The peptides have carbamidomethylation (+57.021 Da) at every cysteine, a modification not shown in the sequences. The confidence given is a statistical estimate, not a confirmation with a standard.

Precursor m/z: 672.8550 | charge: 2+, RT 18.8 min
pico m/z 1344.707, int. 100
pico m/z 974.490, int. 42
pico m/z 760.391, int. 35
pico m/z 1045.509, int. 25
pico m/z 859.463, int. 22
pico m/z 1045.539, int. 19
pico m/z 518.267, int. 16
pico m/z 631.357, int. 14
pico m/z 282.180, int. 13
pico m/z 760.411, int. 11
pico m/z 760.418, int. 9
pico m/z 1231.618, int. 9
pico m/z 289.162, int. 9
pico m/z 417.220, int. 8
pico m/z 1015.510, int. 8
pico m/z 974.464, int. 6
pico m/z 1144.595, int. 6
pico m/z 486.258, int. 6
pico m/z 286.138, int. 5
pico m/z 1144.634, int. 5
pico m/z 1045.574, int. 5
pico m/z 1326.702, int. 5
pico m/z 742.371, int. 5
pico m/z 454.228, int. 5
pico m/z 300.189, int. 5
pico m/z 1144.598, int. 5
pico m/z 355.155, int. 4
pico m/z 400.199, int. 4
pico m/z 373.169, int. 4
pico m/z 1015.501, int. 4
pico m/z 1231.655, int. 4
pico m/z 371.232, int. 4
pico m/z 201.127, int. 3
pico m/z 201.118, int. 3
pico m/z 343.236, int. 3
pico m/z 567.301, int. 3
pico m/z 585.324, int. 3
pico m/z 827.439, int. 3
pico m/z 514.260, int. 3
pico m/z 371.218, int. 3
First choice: ISVADVELTQGGR
Estimated confidence: 99%
PTMs: none; Precursor error: -6.7 ppm; Backbone bonds with an ion: 10 of 12; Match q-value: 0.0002; Precursor neutral mass: 1343.695 Da
Fragment matches: b2 (201.127); b3-H2O (282.180); internal VAD (286.138); y3 (289.162); b3 (300.189); a4 (343.236); b4 (371.232); internal SVAD (373.169); y4-NH3 (400.199); y4 (417.220); b5 (486.258); y10-H2O++ (514.260); y5 (518.267); b6-H2O (567.301); b6 (585.324); y6 (631.357); y7-H2O (742.371); y7 (760.391); b8 (827.439); y8 (859.463); y9 (974.490); y10 (1045.539); y11 (1144.595); y12 (1231.618); precursor (1344.707)

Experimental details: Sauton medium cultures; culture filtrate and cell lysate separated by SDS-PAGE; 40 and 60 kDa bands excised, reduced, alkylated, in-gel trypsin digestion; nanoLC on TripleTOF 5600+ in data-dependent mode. Sample conditions: organism: Mycobacterium bovis BCG; medium: Sauton medium; extract: SDS-PAGE gel band, in-gel trypsin digest. Digest: trypsin. Measurements were performed with TripleTOF 5600 as the instrument.